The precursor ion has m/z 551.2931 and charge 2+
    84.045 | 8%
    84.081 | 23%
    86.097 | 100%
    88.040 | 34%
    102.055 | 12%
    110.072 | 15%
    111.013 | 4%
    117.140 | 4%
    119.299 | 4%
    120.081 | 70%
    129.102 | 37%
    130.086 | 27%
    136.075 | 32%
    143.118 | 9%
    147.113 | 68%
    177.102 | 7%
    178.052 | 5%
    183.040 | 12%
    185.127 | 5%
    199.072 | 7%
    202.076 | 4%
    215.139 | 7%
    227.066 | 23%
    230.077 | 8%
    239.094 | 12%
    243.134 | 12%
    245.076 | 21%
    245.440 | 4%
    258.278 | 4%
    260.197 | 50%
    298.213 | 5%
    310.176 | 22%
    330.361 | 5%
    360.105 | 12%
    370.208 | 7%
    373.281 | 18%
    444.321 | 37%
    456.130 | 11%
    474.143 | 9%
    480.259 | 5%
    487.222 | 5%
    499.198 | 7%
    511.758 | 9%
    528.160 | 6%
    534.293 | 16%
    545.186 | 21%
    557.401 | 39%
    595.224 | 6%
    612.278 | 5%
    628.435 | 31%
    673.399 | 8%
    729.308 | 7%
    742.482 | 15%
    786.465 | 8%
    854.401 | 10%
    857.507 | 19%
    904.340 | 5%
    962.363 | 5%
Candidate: (fo)-TDDNALAILK [probable, 85%]
Modified residues: formylation on the N-terminus
Calculated mass: 1100.5714 Da
Share of listed intensity explained: 66%
Cleavages seen: 8 of 9
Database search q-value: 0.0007
Protein match: Endothelin-converting enzyme/putative endopeptidase (SAMN05444388_108136, A0A1M5RHI3)
Residues: 91-100
Taxon: Flavobacterium johnsoniae
Measured neutral mass: 1100.572 Da
Order taken from the database: T1-D2
Fragment assignments: immonium K-NH3 (84.081), immonium L/I (86.097), immonium D (88.040), a1+ (102.055), y1-H2O+ (129.102), y1-NH3+ (130.086), y1+ (147.113), internal AL (185.127), b2-H2O+ (227.066), internal DN (230.077), b2+ (245.076), y2+ (260.197), internal LAI (298.213), b3+ (360.105), internal NALA (370.208), y3+ (373.281), y4+ (444.321), b4-H2O+ (456.130), b4+ (474.143), b5-NH3+ (528.160), b5+ (545.186), y5+ (557.401), y6+ (628.435), b7+ (729.308), y7+ (742.482), y8+ (857.507)

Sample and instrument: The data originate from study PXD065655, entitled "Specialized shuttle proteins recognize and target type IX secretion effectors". The sample derives from Flavobacterium johnsoniae. Experimental condition: strain: CJ1827 (streptomycin-resistant derivative of ATCC 17061); material: cell lysate; medium: Casitone Yeast Extract (CYE); extract: anti-GFP co-immunoprecipitation after DSSO cross-linking. Enzymatic digestion was performed using trypsin. The peptides were measured on Q Exactive Plus. Fragment m/z values are singly charged equivalents where a charge could be assigned, and as recorded otherwise.